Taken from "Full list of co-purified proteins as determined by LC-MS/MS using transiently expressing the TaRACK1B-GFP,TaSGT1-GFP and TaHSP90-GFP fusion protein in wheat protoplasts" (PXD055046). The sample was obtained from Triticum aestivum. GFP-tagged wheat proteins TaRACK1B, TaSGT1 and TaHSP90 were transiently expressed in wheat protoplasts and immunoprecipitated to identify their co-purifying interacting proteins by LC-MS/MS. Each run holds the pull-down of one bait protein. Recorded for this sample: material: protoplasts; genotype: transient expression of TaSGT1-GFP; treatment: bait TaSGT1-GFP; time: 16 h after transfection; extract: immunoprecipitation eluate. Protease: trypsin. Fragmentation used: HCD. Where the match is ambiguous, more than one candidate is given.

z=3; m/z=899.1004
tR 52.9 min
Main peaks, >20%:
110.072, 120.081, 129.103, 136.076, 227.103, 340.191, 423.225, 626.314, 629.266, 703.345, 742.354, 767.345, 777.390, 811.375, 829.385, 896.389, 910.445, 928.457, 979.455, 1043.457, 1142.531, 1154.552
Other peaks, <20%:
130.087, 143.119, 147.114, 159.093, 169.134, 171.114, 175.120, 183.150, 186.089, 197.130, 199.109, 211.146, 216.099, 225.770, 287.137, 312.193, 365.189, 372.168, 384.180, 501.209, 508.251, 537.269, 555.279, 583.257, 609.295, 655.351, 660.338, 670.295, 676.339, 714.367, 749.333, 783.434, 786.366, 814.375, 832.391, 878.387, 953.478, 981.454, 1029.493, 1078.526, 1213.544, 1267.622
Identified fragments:
immonium H: 110.072
immonium F: 120.081
y1-H2O: 129.103
y1-NH3: 130.087
immonium Y: 136.076
int AV-CO: 143.119
y1: 147.114
int VP-CO: 169.134
int AV: 171.114
int NA: 186.089
int VP: 197.130
int PE-CO: 199.109
int TN: 216.099
int PE: 227.103
int TNA: 287.137
int PEI: 340.191
y3: 365.189
b3: 372.168
y7++: 384.180
b4: 501.209
int HEQL: 508.251
int PEITN: 555.279
y5: 583.257
int PEITNA: 626.314
b5: 629.266
y6: 670.295
b12-NH3++: 676.339
y7-CH4SO: 703.345
b6: 742.354
y7-H2O: 749.333
y7: 767.345
b14++: 777.390
b7-H2O: 811.375
b7: 829.385
y8-CH4SO: 832.391
y8-H2O: 878.387
y8: 896.389
b8-H2O: 910.445
b8: 928.457
y9-CH4SO: 979.455
y9: 1043.457
y10-CH4SO: 1078.526
y10: 1142.531
b10: 1154.552
y11: 1213.544
b11: 1267.622
Sequence: AYHEQLSVPEITNAVFEPSSMM[Oxidation]AK (confidence 0.80); alternatively AYHEQLSVPEITNAVFEPSSM[Oxidation]MAK (confidence 0.20)
Positional isomers that this scan does not fully resolve.
Measured neutral mass: 2694.279 Da